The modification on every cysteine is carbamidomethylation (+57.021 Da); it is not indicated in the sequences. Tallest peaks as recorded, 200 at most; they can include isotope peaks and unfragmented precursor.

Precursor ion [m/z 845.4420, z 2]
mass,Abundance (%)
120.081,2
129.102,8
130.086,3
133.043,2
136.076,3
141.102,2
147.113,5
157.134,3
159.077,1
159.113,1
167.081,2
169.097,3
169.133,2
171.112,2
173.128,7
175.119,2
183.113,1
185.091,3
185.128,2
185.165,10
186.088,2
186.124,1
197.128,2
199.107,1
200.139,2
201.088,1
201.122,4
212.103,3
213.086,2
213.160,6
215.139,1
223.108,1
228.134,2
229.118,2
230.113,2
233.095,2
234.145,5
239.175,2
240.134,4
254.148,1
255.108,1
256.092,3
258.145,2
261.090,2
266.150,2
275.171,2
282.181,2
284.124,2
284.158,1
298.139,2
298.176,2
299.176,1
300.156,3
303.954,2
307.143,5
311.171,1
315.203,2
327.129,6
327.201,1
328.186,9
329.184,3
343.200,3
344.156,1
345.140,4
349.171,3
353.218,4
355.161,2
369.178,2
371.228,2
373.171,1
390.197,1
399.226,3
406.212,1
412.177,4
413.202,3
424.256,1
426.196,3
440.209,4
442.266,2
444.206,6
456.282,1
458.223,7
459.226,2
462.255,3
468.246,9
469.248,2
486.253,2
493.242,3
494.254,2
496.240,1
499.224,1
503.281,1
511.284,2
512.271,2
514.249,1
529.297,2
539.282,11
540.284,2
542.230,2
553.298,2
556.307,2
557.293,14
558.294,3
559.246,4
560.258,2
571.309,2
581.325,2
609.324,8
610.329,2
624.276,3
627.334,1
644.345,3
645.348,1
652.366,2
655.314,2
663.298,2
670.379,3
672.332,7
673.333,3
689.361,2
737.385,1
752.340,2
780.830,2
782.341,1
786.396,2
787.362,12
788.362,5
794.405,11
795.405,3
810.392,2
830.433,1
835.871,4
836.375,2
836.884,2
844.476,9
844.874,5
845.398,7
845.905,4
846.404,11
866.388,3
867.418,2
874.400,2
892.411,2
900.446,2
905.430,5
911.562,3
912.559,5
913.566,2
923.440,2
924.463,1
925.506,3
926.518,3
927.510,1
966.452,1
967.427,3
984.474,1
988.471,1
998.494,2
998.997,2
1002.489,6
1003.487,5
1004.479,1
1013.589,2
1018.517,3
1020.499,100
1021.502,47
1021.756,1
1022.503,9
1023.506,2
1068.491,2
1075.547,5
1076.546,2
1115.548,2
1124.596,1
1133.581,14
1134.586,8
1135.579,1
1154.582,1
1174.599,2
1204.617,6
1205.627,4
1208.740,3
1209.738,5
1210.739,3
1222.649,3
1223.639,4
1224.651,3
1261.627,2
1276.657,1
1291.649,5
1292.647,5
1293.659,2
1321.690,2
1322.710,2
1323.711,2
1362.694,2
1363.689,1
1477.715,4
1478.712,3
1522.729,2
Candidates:
  VLN(deam)ASAIPEGQFIDSK | firm, 99%
Modifications: deamidation on N3
Calculated monoisotopic mass: 1688.8621 Da
Matched intensity: 55%
Backbone bonds with an ion: 14 of 15
Order not shown by the fragments: V1-L2
Fragment assignments:
120.081	Imm-F
129.102	y1-H2O
130.086	y1-NH3
147.113	y1
157.134	AI-CO internal
159.077	AS internal
185.128	AI internal
185.165	a2
186.088	GQ internal
201.122	LN(deam)-CO internal
212.103	ASA-H2O internal
213.160	b2
229.118	LN(deam) internal
230.113	ASA internal
234.145	y2
282.181	AIP internal
284.124	PEG internal
300.156	LN(deam)A internal
328.186	b3
343.200	ASAI internal
345.140	N(deam)ASA internal
349.171	y3
371.228	a4
399.226	b4
462.255	y4
468.246	b5-H2O
469.248	b5-H2O isotope
486.253	b5
529.297	a6
539.282	b6-H2O
540.284	b6-H2O isotope
557.293	b6
558.294	b6 isotope
559.246	PEGQF internal
609.324	y5
610.329	y5 isotope
652.366	b7-H2O
670.379	b7
672.332	PEGQFI internal
673.333	PEGQFI internal isotope
737.385	y6
794.405	y7
795.405	y7 isotope
905.430	y8-H2O
923.440	y8
1002.489	y9-H2O
1003.487	y9-H2O isotope
1020.499	y9
1021.502	y9 isotope
1022.503	y9 2nd isotope
1023.506	y9 3rd isotope
1133.581	y10
1134.586	y10 isotope
1135.579	y10 2nd isotope
1204.617	y11
1205.627	y11 isotope
1291.649	y12
1292.647	y12 isotope
1293.659	y12 2nd isotope
1362.694	y13
1363.689	y13 isotope
1477.715	y14
1478.712	y14 isotope

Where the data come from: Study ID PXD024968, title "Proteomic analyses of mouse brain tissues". Sample source (organism): Mus musculus. The enzyme used for digestion was trypsin. MS/MS on Q Exactive HF, fragmentation by HCD.